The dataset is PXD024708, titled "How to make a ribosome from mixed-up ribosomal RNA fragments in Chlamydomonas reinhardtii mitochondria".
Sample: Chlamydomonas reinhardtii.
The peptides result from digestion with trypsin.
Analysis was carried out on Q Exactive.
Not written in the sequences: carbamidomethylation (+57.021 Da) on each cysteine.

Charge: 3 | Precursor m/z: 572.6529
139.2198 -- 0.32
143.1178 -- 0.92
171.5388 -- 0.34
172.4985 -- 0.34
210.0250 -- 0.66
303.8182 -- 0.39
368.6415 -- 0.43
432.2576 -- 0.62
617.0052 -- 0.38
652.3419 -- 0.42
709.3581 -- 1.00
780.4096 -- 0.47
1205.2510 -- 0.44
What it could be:
* AVGGPLASGLLAGGYGSLR: 0.60
* other: 0.40
Measured neutral mass: 1714.937 Da
Ions assigned: a2 = 143.1178, y4 = 432.2576, y6 = 652.3419, y7 = 709.3581, y8 = 780.4096